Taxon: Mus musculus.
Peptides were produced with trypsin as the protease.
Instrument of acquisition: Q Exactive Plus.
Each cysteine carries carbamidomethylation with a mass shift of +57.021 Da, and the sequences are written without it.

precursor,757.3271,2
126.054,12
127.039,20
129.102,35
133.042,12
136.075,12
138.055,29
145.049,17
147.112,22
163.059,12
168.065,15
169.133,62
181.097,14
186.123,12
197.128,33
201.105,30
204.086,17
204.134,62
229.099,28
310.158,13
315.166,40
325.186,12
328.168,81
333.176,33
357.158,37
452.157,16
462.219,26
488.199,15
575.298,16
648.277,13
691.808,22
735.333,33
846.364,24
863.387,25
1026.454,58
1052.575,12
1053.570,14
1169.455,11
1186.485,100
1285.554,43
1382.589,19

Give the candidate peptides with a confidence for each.
  MPVCYQCLEEGK | 0.99

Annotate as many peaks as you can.
129.102 y1-H2O, 133.042 immonium C(cam), 136.075 immonium Y, 147.112 y1, 169.133 internal PV-CO, 186.123 y2-H2O, 197.128 internal PV, 201.105 a2, 204.134 y2, 229.099 b2, 310.158 b3-H2O, 315.166 y3-H2O, 328.168 b3, 333.176 y3, 357.158 internal PVC, 452.157 internal CYQ, 462.219 y4, 488.199 b4, 575.298 y5, 648.277 internal PVCYQ, 691.808 y11 2+, 735.333 y6, 846.364 y7-NH3, 863.387 y7, 1026.454 y8, 1169.455 y9-NH3, 1186.485 y9, 1285.554 y10

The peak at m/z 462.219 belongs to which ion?
The peak at m/z 462.219 is y4: the last 4 residues (EEGK), charge 1+.

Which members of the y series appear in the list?
y1, y2, y3, y4, y5, y6, y7, y8, y9, y10 and y11.

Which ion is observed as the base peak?
Assignment for m/z 1186.485: y9, i.e. the last 9 residues (CYQCLEEGK), charge 1+.